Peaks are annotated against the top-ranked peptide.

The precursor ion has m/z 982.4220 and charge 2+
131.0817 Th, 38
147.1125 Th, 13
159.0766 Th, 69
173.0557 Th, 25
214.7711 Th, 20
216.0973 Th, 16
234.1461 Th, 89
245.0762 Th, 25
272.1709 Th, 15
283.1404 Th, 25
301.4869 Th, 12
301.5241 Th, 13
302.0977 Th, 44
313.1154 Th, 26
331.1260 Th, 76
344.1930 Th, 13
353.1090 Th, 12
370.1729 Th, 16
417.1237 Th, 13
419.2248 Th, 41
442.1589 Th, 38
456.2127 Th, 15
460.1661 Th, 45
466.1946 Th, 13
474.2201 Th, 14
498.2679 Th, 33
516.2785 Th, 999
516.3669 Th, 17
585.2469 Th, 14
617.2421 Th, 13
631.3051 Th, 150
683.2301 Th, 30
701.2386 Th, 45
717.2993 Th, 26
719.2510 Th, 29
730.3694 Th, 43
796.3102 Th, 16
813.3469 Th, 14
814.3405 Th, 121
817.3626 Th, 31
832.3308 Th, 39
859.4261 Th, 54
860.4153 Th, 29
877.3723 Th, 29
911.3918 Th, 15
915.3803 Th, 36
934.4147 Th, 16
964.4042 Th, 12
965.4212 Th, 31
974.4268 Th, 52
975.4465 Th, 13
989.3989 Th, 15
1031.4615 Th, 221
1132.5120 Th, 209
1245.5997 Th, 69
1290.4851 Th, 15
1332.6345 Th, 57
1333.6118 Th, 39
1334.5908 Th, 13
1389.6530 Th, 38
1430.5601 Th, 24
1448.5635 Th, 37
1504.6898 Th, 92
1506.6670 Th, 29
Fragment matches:
516.28 y5
1031.46 y10
1132.51 y11
631.31 y6
1504.69 y15
234.15 y2
331.13 b4
159.08 b2
1245.60 y12
1332.63 y13
859.43 y8
974.43 y9
460.17 b5
701.24 b8-18
302.10 int(GDE)
730.37 y7
419.22 y4
832.33 b9
131.08 a2
442.16 b5-18
1389.65 y14
1448.56 b15
915.38 b10-18
498.27 y5-18
817.36 y16^2
719.25 b8
313.12 b4-18
283.14 int(PGQ)
173.06 int(GD)
245.08 int(DE)
1430.56 b15-18
370.17 int(PGQS)
216.10 b3
147.11 y1
417.12 int(GDED)
344.19 y3-18
Top hit: SAGDEDGSLTGDEVDPGQSK (confidence 99%)
Modifications: none
Formula: C77H122N22O38
Explained intensity: 82%
Cleavages seen: 17 of 19
Measured neutral mass: 1962.829 Da
Order taken from the database: S1-A2, G17-Q18

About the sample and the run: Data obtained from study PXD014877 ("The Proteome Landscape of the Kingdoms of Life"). Recorded for this sample: organism: Gallus gallus; fraction: high-pH fraction 7. Digestion was done with trypsin. The spectra come from Q Exactive, and fragmentation was by HCD.